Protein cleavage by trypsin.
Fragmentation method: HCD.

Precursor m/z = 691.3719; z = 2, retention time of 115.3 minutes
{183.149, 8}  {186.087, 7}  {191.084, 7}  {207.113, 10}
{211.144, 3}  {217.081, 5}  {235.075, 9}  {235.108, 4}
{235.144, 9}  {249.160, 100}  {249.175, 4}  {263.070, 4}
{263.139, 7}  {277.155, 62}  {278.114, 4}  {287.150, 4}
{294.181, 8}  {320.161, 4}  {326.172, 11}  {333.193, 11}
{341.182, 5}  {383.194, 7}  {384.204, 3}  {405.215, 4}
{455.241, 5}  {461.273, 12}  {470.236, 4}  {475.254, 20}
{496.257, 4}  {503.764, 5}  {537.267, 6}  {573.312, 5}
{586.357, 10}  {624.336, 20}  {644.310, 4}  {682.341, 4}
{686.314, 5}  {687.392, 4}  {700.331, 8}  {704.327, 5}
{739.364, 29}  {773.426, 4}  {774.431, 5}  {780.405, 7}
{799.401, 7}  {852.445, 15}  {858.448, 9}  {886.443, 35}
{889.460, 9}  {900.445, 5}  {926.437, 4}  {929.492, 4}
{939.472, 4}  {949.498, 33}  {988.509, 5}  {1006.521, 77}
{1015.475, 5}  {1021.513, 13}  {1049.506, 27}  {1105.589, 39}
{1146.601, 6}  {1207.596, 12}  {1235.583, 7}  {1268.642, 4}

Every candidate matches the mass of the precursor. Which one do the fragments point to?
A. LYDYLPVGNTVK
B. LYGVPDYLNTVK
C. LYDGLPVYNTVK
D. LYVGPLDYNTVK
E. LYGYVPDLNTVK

Select D (LYVGPLDYNTVK). b and y ion matches: 4 for A, 7 for B, 5 for C, 11 for D and 4 for E.

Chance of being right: 99%
Interpreted peaks: y4 at 461.27 | y5 at 624.34 | y6 at 739.36 | y7 at 852.45 | y8 at 949.50 | y8²⁺ at 475.25 | y9 at 1006.52 | y9²⁺ at 503.76 | y10 at 1105.59 | y11 at 1268.64 | b2 at 277.16 | y9-H2O at 988.51 | a2 at 249.16 | PL-CO internal at 183.15 | PL internal at 211.14 | YV-CO internal at 235.14 | YV internal at 263.14 | YN internal at 278.11 | YVG internal at 320.16 | PLD internal at 326.17 | GPLD internal at 383.19 | PLDYNT internal at 704.33
Apparently also in the isolation window: SM[Oxidation]MDTVYNEFK, charge 2, m/z 690.79; its peaks: b2 at 235.08 | y2 at 294.18 | y4 at 537.27 | y5 at 700.33 | y6 at 799.40 | y7 at 900.45 | y8 at 1015.48